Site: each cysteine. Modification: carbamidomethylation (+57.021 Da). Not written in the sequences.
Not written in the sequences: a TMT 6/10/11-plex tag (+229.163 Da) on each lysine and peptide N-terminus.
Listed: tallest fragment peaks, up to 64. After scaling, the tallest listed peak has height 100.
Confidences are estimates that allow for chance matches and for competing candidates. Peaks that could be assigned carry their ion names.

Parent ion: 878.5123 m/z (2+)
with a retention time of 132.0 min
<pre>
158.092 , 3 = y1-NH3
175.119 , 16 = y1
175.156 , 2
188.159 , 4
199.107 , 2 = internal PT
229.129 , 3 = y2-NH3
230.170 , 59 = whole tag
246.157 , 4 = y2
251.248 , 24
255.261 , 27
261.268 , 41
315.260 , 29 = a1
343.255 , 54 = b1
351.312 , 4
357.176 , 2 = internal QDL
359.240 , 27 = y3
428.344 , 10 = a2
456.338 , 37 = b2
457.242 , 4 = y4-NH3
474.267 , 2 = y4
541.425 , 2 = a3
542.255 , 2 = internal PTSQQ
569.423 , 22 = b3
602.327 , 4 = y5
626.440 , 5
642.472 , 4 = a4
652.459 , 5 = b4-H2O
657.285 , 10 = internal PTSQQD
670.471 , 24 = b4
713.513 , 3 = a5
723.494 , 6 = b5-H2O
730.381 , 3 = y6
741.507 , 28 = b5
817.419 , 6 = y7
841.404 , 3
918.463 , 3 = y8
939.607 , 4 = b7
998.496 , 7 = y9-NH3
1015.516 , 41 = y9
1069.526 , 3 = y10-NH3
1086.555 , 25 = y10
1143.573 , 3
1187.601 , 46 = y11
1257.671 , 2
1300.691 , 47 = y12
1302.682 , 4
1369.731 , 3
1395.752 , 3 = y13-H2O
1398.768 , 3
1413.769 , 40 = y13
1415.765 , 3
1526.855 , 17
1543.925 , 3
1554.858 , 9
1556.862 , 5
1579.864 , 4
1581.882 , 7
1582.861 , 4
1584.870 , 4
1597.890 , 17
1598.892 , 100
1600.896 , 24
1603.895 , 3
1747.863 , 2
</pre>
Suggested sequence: LILTAPTSQQDLAR
P(correct): 99%
Modifications: only the fixed ones
Theoretical neutral mass: 1755.0093 Da
Mass error: +0.4 ppm
Matched intensity: 64%
Bonds covered: 13 of 13
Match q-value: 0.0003
Source protein: UTP--glucose-1-phosphate uridylyltransferase (MGAL_10B071031, A0A8B6ET33)
Species: Mytilus galloprovincialis
Precursor neutral mass: 1755.010 Da

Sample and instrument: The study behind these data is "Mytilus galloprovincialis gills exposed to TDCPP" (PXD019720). Source organism: Mytilus galloprovincialis. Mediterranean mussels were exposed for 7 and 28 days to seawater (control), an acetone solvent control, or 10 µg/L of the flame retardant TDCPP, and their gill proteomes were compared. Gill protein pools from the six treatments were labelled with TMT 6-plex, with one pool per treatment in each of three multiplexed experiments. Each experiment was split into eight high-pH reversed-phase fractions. Digestion: trypsin. The instrument was LTQ Orbitrap Elite.